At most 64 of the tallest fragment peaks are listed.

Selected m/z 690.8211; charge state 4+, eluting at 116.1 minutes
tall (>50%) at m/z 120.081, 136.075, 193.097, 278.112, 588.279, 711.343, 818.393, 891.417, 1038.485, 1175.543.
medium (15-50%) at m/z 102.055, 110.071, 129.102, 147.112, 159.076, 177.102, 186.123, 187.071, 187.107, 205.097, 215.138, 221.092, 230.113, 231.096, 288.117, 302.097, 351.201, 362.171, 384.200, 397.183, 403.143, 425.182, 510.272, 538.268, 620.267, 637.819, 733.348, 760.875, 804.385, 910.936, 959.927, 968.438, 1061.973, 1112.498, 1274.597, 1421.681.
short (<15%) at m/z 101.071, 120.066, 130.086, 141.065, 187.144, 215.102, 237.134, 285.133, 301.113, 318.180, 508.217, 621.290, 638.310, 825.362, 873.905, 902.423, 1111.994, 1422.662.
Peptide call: GYGFITGEDGQDVFVHFSAIN(-nh3)GDGFK
Confidence: leaning, 70%
Not ruled out: -
Precursor neutral mass: 2759.255 Da
Peak identities: 147.112 y1; 351.201 y3; 620.267 y6; 733.348 y7; 804.385 y8; 891.417 y9; 1038.485 y10; 1175.543 y11; 588.279 y11++; 1274.597 y12; 637.819 y12++; 1421.681 y13; 711.343 y13++; 760.875 y14++; 818.393 y15++; 910.936 y17++; 968.438 y18++; 1111.994 y21++; 221.092 b2; 278.112 b3; 425.182 b4; 538.268 b5; 825.362 b8; 129.102 y1-H2O; 130.086 y1-NH3; 873.905 y16-NH3++; 902.423 y17-NH3++; 959.927 y18-NH3++; 193.097 a2; 397.183 a4; 510.272 a5; 141.065 internal-TG-H2O; 159.076 internal-TG; 177.102 internal-GF-CO; 187.071 internal-GE; 187.107 internal-DV-CO; 187.144 internal-IT-CO; 205.097 internal-GF; 215.102 internal-DV; 215.138 internal-IT; 237.134 internal-VH; 285.133 internal-HF; 288.117 internal-TGE; 301.113 internal-DGQ; 302.097 internal-GED; 318.180 internal-GFI; 362.171 internal-DVF; 384.200 internal-FVH; 403.143 internal-TGED; 101.071 imm. Q; 102.055 imm. E; 110.071 imm. H; 120.081 imm. F; 136.075 imm. Y; 1112.498 y21++ isotope

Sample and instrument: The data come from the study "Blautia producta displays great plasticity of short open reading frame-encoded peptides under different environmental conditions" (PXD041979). Sample origin: Blautia producta ATCC 27340 = DSM 2950. Experimental condition: strain: DSM 2950; genome: CP039126; material: cells; time: exponential phase; medium: YCFA; extract: low-molecular-weight fraction, basic depletion (ACN/TEAB). Peptides were generated by digestion with trypsin. The data were collected using HCD fragmentation.